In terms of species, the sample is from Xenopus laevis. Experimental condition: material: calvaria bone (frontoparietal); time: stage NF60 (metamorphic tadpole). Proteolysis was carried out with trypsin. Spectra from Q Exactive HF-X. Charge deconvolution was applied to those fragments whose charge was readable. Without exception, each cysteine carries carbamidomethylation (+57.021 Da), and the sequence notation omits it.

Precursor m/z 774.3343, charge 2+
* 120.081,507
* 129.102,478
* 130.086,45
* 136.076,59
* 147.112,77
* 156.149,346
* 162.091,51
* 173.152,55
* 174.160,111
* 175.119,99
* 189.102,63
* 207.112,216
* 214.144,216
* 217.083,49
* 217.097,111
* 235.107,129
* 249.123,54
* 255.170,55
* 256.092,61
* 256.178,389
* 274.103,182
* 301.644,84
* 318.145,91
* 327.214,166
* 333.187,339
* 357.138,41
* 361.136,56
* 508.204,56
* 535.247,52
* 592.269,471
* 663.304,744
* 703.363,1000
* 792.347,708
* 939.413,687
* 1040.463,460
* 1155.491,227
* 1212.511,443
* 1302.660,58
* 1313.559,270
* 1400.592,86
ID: FSTGDTFEAGSDGTR
Conf.: near certain, 99%
Elemental formula: C64H94N18O27
Error: +0.3 ppm
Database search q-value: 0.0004
Ion assignments: y1 (175.119) | y3 (333.187) | y5 (535.247) | y6 (592.269) | y7 (663.304) | y8 (792.347) | y9 (939.413) | y10 (1040.463) | y11 (1155.491) | y12 (1212.511) | y13 (1313.559) | y14 (1400.592) | b2 (235.107) | b5 (508.204) | b2-18 (217.097) | b3-18 (318.145) | a2 (207.112) | internal DT (217.083) | internal TF (249.123) | internal TGD-18 (256.092) | internal TGD (274.103) | internal STGD (361.136) | immonium F (120.081)